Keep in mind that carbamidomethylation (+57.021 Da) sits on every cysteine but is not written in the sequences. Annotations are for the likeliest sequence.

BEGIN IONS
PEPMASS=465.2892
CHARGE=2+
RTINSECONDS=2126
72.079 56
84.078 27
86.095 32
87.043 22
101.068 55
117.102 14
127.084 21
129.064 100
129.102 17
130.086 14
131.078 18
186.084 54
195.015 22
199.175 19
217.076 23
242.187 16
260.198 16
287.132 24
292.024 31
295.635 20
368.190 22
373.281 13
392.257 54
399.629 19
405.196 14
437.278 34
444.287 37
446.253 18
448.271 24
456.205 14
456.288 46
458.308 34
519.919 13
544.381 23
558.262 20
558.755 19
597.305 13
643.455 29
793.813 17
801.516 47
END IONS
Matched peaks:
| m/z | ion |
|---|---|
| 260.198 | y2 |
| 373.281 | y3 |
| 544.381 | y4 |
| 643.455 | y5 |
| 801.516 | y7 |
| 129.064 | b2 |
| 186.084 | b3 |
| 287.132 | b4 |
| 129.102 | y1-H2O |
| 130.086 | y1-NH3 |
| 242.187 | y2-H2O |
| 392.257 | y7-H2O^2 |
| 368.190 | b5-H2O |
| 456.288 | prec-H2O^2 |
| 72.079 | imm V |
| 86.095 | imm L/I |
Possible identities:
  GAGTVK[+43.0058]LLK: good
Chemical formula: C41H76N12O12
Error: -7.2 ppm
Explained intensity: 51%
Bonds covered: 6 of 8

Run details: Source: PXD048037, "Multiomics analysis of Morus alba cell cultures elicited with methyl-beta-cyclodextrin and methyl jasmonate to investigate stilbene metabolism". Species of origin: Morus alba. Recorded for this sample: material: suspension culture cells; extract: total protein, phenol extraction, tryptic digest. Digest: trypsin. MS2 spectra: CID, acquired on 6550 iFunnel Q-TOF LC/MS.